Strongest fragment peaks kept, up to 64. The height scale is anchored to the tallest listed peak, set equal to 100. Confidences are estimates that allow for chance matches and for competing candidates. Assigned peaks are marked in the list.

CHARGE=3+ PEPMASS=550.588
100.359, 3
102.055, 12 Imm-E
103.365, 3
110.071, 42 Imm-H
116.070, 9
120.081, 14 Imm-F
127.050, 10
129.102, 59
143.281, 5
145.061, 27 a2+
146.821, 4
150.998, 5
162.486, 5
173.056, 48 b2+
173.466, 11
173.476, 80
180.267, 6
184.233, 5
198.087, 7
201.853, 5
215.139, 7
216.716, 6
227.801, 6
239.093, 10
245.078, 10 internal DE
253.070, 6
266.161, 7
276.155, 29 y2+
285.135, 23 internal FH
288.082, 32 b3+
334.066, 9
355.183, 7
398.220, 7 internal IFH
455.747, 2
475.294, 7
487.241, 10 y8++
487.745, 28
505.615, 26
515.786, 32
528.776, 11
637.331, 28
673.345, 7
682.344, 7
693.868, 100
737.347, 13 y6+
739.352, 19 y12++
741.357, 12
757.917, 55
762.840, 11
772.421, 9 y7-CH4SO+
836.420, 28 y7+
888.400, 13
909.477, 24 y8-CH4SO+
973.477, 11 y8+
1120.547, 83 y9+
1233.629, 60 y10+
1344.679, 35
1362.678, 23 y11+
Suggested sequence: DGDEIFHVDM[+15.9949]AKKE (very high)
Molecular formula: C70H108N18O26S
Calculated mass: 1648.7403 Da
Explained intensity: 45%
Bond coverage: 8 of 13
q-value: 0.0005
Protein match: HLA class II histocompatibility antigen, DR alpha chain (HLA-DRA, P01903)
Location: 52-65
Protein's organism: Homo sapiens
Measured neutral mass: 1648.742 Da
Stretches of unproven order: D1-G2, D9-K12, K13-E14

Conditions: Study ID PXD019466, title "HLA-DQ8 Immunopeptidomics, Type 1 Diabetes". Sampled organism(s): Homo sapiens. Sample conditions: material: B lymphoblastoid cells (EBV-transformed), HLA-DQ8 immunopurified peptides; extract: anti-HLA-DQ immunoaffinity, acid elution. Was there a digestion step? No, the peptides were measured without protease treatment. Instrument for these spectra: Orbitrap Fusion.